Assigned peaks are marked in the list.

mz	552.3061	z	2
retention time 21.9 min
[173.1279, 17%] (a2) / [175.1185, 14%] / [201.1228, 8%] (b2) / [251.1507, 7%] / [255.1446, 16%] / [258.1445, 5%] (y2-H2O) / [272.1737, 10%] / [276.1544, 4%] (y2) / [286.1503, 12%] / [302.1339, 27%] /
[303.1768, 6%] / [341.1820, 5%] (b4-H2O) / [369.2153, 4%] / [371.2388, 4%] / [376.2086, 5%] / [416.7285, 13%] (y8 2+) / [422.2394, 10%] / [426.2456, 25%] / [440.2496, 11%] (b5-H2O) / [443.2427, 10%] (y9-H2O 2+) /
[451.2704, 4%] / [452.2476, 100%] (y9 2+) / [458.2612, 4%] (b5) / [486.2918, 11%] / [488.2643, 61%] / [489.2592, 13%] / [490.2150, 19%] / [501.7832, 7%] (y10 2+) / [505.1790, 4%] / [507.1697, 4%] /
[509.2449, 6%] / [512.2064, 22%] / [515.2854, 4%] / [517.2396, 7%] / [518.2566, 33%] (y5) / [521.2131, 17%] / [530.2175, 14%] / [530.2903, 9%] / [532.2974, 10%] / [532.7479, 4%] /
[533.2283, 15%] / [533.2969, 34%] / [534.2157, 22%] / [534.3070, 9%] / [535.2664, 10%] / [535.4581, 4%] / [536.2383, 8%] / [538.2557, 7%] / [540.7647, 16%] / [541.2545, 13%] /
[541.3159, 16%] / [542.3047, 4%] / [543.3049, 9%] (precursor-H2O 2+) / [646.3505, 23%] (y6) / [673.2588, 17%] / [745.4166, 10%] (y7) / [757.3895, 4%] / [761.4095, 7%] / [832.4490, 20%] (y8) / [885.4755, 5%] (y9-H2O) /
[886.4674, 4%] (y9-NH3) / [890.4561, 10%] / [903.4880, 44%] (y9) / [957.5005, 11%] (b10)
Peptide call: TVASVKGNAEK - 99%
Chemical formula: C46H82N14O17; Calculated mass: 1102.5982 Da; Error: -0.5 ppm; Share of listed intensity explained: 39%; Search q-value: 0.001; Observed mass: 1102.598 Da; Order taken from the database: G7-A9

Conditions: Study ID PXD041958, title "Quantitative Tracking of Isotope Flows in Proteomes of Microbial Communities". Sample conditions: organism: acid mine drainage microbial community; material: biofilm; time: time point 0; setting: laboratory bioreactor, 40 °C, aerobic. The digesting enzyme was trypsin. The fragmentation method was CID, and the measurements were made on LTQ Orbitrap Velos.